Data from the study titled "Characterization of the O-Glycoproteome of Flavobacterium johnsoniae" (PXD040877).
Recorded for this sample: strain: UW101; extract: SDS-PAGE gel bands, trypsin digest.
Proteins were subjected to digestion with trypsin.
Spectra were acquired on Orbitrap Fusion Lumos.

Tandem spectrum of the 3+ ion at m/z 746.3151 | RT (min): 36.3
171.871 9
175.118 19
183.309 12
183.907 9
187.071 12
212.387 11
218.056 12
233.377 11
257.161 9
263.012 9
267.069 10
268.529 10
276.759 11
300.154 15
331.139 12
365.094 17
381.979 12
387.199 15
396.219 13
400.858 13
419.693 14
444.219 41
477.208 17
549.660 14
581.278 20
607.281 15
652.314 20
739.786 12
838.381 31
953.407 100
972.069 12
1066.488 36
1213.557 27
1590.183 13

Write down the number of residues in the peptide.
Number of residues: 20.

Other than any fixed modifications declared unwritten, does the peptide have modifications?
Yes, report carbamidomethylation on C4, oxidation on M6, carbamidomethylation on C7 and deamidation on N12.

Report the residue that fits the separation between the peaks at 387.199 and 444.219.
Observed difference: 57.020. Matching residue: glycine (G). Residue mass: 57.021.

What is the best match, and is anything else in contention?
EGIC[Carbamidomethyl]GM[Oxidation]C[Carbamidomethyl]SLFIN[Deamidated]GEAHGPDR (99%)

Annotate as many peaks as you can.
175.12,y(1)
387.20,y(3)
444.22,y(4)
581.28,y(5)
652.31,y(6)
838.38,y(8)
419.69,y(8)²⁺
953.41,y(9)
477.21,y(9)²⁺
1066.49,y(10)
1213.56,y(11)
607.28,y(11)²⁺
187.07,b(2)
300.15,b(3)
365.09,int. C[Carbamidomethyl]GM[Oxidation]

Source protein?
Succinate dehydrogenase/fumarate reductase iron-sulfur subunit (Fjoh_0675, A5FM51), residues 60 to 79.

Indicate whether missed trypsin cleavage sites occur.
Missed cleavages: none.